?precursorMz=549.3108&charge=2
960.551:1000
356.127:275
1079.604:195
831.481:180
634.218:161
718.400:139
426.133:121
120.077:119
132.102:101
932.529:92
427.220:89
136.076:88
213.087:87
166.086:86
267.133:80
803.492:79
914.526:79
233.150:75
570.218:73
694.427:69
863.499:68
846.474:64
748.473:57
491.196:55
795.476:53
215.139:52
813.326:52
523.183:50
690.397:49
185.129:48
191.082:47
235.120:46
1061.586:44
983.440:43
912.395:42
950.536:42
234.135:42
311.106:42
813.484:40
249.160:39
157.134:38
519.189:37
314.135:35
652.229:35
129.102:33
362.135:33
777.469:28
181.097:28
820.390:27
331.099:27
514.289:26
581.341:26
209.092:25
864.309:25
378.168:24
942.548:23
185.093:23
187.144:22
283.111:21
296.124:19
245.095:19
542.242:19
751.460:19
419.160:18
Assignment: HPDRVLLTF
Estimated confidence: confident
Calculated mass: 1096.6029 Da | Source protein: Nucleotide-binding oligomerization domain-containing protein 2 (NOD2, Q9HC29) | Position in protein: 370-378 | Species: Homo sapiens
What each peak is: 166.09: y1 | 267.13: y2 | 748.47: y6 | 863.50: y7 | 960.55: y8 | 235.12: b2 | 718.40: b6 | 831.48: b7 | 932.53: b8 | 846.47: y7-17 | 942.55: y8-18 | 914.53: b8-18 | 803.49: a7 | 185.09: int PD-28 | 187.14: int LT-28 | 213.09: int PD | 215.14: int LT | 581.34: int PDRVL | 694.43: int PDRVLL

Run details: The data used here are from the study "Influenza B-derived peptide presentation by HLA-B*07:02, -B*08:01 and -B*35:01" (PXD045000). Species sampled: Homo sapiens. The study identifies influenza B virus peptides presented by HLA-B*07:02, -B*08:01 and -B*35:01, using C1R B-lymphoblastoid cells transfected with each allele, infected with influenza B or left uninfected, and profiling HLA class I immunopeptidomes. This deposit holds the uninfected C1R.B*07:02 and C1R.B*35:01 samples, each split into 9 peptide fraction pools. Experimental condition: strain: C1R.B*35:01; material: B-lymphoblastoid cells; genotype: transfected with HLA-B*35:01; treatment: uninfected; extract: HLA class I peptides immunopurified with W6/32 antibody; fraction: pool 7. Which protease was used? None; the peptides were measured undigested. The peptides were measured on Q Exactive.